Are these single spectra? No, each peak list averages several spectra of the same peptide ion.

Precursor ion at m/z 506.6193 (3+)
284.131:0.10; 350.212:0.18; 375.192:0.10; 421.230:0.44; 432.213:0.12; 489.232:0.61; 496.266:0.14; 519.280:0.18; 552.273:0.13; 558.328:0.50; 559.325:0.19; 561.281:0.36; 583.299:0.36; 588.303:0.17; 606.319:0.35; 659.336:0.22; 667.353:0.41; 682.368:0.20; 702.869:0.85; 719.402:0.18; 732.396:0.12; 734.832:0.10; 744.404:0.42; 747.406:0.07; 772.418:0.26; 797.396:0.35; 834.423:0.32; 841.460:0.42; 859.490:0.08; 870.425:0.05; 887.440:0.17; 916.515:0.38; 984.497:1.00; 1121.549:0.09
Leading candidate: IAVIHPDLGIGGAER
Match probability: 0.99
Mods: none; Monoisotopic mass: 1516.8362 Da; Intensity explained: 54%; Backbone bonds with an ion: 11 of 14; Residues whose order the peaks leave open: V3-I4, A13-R15
Annotation:
284.131:0.10 <none>; 350.212:0.18 <internal VIH>; 375.192:0.10 <y3>; 421.230:0.44 <none>; 432.213:0.12 <y4>; 489.232:0.61 <y5>; 496.266:0.14 <internal PDLGI>; 519.280:0.18 <none>; 552.273:0.13 <y11-18(2+)>; 558.328:0.50 <none>; 559.325:0.19 <none>; 561.281:0.36 <y11(2+)>; 583.299:0.36 <none>; 588.303:0.17 <none>; 606.319:0.35 <none>; 659.336:0.22 <y7>; 667.353:0.41 <y13(2+)>; 682.368:0.20 <none>; 702.869:0.85 <y14(2+)>; 719.402:0.18 <none>; 732.396:0.12 <none>; 734.832:0.10 <none>; 744.404:0.42 <none>; 747.406:0.07 <none>; 772.418:0.26 <y8>; 797.396:0.35 <none>; 834.423:0.32 <none>; 841.460:0.42 <none>; 859.490:0.08 <b8>; 870.425:0.05 <y9-17>; 887.440:0.17 <y9>; 916.515:0.38 <b9>; 984.497:1.00 <y10>; 1121.549:0.09 <y11>

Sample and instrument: The sample was obtained from Zea mays. Peptides were fragmented with CID.